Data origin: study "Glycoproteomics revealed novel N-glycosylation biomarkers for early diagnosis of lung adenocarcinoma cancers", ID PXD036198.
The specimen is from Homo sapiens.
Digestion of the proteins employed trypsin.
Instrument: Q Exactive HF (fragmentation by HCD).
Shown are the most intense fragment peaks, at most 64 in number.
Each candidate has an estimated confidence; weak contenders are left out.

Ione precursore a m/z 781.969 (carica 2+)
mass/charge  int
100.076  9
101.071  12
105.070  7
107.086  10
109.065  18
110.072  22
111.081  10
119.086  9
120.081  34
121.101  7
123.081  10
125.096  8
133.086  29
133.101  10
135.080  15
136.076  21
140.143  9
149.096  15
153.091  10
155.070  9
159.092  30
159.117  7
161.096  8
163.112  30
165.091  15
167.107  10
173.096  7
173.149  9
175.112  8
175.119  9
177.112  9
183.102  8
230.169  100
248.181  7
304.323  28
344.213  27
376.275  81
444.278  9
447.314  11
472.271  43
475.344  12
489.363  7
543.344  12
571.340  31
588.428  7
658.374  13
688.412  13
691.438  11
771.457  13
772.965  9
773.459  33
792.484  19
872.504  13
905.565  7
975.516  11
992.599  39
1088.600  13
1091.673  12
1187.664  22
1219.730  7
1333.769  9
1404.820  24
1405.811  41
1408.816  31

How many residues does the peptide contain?
Its length is 10 residues.

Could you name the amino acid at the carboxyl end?
K (lysine).

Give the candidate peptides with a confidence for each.
(tmt)-NQVSLTCLVK(tmt) (0.99)

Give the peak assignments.
101.071 immonium Q; 230.169 tag ion; 344.213 b1; 376.275 y1; 444.278 a2; 472.271 b2; 475.344 y2; 543.344 a3; 571.340 b3; 588.428 y3; 658.374 b4; 691.438 y4; 771.457 b5; 772.965 precursor-18^2; 773.459 precursor-17^2; 792.484 y5; 872.504 b6; 905.565 y6; 975.516 b7; 992.599 y7; 1088.600 b8; 1091.673 y8; 1187.664 b9; 1219.730 y9

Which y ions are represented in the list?
y1, y2, y3, y4, y5, y6, y7, y8 and y9.

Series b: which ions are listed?
b1, b2, b3, b4, b5, b6, b7, b8 and b9.

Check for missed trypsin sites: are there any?
Missed sites: 0.

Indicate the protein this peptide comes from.
Immunoglobulin gamma-1 heavy chain (P0DOX5), residues 363 to 372 (not unique: other genes encoding it, 4).